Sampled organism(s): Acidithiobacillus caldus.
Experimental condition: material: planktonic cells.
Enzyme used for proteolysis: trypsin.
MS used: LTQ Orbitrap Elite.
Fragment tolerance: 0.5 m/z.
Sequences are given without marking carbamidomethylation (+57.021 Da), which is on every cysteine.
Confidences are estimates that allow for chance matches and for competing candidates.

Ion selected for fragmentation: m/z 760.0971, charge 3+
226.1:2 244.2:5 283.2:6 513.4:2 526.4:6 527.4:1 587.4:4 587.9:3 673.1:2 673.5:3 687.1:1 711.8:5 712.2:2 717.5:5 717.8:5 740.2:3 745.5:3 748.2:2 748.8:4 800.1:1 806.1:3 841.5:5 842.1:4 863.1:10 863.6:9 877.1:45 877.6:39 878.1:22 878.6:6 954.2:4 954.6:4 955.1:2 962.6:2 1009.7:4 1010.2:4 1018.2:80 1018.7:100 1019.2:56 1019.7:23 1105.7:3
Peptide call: APSTRPAPAPARPTPAAAAPGKPK (prob. 90%)
Modifications: none
Bonds covered: 7 of 23
From protein: Translation initiation factor IF-2 (infB, A0A1E7YJR0)
Protein positions: 220-243
Taxon: Acidithiobacillus caldus
Observed mass: 2277.269 Da
Order not fixed by the main ion series: A1-R5, P6-R12, P13-A17, P20-G21, P23-K24
Assigned peaks:
226.1 2 y2-H2O+
244.2 5 y2+
283.2 6 unassigned
513.4 2 b5+
526.4 6 y5+
527.4 1 y5+ isotope
587.4 4 b12++
587.9 3 unassigned
673.1 2 unassigned
673.5 3 unassigned
687.1 1 unassigned
711.8 5 unassigned
712.2 2 unassigned
717.5 5 unassigned
717.8 5 unassigned
740.2 3 unassigned
745.5 3 unassigned
748.2 2 unassigned
748.8 4 unassigned
800.1 1 unassigned
806.1 3 b17++
841.5 5 b18++
842.1 4 unassigned
863.1 10 unassigned
863.6 9 unassigned
877.1 45 b19++
877.6 39 unassigned
878.1 22 unassigned
878.6 6 unassigned
954.2 4 b21++
954.6 4 unassigned
955.1 2 unassigned
962.6 2 unassigned
1009.7 4 unassigned
1010.2 4 unassigned
1018.2 80 b22++
1018.7 100 unassigned
1019.2 56 unassigned
1019.7 23 unassigned
1105.7 3 y12+